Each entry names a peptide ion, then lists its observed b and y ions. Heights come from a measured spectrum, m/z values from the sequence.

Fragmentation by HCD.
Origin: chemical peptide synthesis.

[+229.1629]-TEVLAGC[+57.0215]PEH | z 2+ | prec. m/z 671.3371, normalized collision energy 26
156.077 999 y1
285.119 30 y2
331.218 30 b1
382.172 869 y3
460.260 80 b2
542.203 60 y4
559.329 110 b3
599.224 110 y5
670.261 100 y6
672.413 140 b4
743.450 190 b5
783.345 40 y7
800.472 140 b6
882.414 30 y8
960.502 549 b7
1186.598 400 b9

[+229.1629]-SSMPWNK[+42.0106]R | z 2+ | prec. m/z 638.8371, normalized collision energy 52
175.119 659 y1
317.202 410 b1
345.224 130 y2
404.234 999 b2
459.267 80 y3
535.275 579 b3
632.328 30 b4
645.347 30 y4
742.399 40 y5

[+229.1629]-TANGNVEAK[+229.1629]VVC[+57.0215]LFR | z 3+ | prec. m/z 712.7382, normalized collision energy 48
175.119 999 y1
322.187 170 y2
331.218 599 b1
402.255 370 b2
435.271 120 y3
516.298 290 b3
573.319 270 b4
595.302 100 y4
672.388 210 b9^2+
687.362 549 b5
694.370 100 y5
721.922 30 b10^2+
771.456 20 b11^2+
786.431 110 b6
793.439 90 y6
915.473 110 b7
986.510 90 b8
1221.734 30 y8

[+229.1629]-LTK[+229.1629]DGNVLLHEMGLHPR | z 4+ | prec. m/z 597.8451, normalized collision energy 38
175.119 180 y1
205.119 20 y3^2+
272.172 180 y2
343.254 70 b1
401.284 50 b3^2+
409.231 50 y3
444.302 20 b2
458.797 220 b4^2+
487.308 110 b5^2+
488.743 70 y8^2+
517.320 10 b10^3+
522.315 50 y4
544.329 999 b6^2+
560.335 20 b11^3+
579.336 170 y5
593.863 579 b7^2+
623.022 10 b13^3+
650.405 460 b8^2+
706.948 160 b9^2+
710.377 300 y6
839.419 290 y7
905.518 10 b12^2+
976.478 140 y8
1087.651 30 b6
1089.562 60 y9
1186.720 20 b7
1202.646 20 y10
1299.804 20 b8

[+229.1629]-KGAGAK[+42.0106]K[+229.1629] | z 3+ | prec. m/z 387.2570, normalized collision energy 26
273.694 400 y2^2+
307.695 10 b5^2+
309.213 100 y3^2+
337.724 70 y4^2+
373.242 30 y5^2+
376.276 999 y1
392.748 40 b6^2+
415.287 110 b2
486.324 160 b3
543.345 180 b4
546.381 879 y2
614.382 70 b5
617.418 30 y3
674.440 20 y4

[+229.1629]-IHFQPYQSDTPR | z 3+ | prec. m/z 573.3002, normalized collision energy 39
175.119 130 y1
240.660 190 b2^2+
272.172 120 y2
314.194 80 b3^2+
343.254 400 b1
373.219 320 y3
378.224 310 b4^2+
426.750 20 b5^2+
480.313 999 b2
482.230 20 y8^2+
488.246 40 y4
508.282 20 b6^2+
575.278 210 y5
627.382 340 b3
703.337 260 y6
755.440 170 b4
866.400 150 y7
963.453 340 y8

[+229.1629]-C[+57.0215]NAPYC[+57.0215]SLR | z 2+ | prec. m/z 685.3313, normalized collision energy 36
175.119 989 y1
288.203 110 y2
375.235 70 y3
390.201 310 b1
504.244 470 b2
535.266 60 y4
575.281 999 b3
672.334 70 b4
795.382 460 y6
835.397 370 b5
866.419 250 y7
980.462 310 y8
995.428 160 b6
1082.460 180 b7
1195.544 190 b8

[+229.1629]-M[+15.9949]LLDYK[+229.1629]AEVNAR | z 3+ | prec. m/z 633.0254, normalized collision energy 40
175.119 460 y1
246.156 90 y2
360.199 60 y3
377.206 80 b1
459.267 330 y4
490.290 50 b2
508.806 80 y7^2+
590.338 999 y8^2+
619.865 50 b6^2+
647.851 130 y9^2+
659.347 210 y6
704.393 160 y10^2+
718.401 60 b4
719.904 40 b8^2+
760.935 220 y11^2+
769.439 10 b9^2+
826.460 20 b10^2+
861.979 10 b11^2+
1016.605 60 y7
1179.668 50 y8
1294.695 60 y9
1407.779 20 y10

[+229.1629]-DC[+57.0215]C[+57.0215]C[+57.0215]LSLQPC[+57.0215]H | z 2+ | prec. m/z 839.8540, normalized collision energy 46
156.077 999 y1
316.107 220 y2
345.197 370 b1
413.160 90 y3
505.228 160 b2
665.258 170 b3
825.289 320 b4
938.373 160 b5
1025.405 130 b6

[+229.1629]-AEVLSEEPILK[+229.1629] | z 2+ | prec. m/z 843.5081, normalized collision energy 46
301.207 360 b1
376.276 260 y1
430.250 999 b2
489.360 180 y2
529.318 410 b3
602.444 20 y3
642.402 220 b4
699.497 110 y4
729.434 140 b5
858.477 100 b6
987.520 60 b7
1084.572 10 b8

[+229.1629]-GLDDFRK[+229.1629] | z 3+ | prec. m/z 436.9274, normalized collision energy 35
266.692 20 y2^2+
287.192 50 b1
340.226 999 y3^2+
376.276 210 y1
397.740 70 y4^2+
400.276 60 b2
515.303 190 b3
630.330 589 b4
777.398 20 b5

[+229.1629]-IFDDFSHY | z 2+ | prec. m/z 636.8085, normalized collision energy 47
319.140 110 y2
343.254 310 b1
406.172 20 y3
490.323 110 b2
605.350 320 b3
720.377 999 b4
867.445 60 b5
954.477 10 b6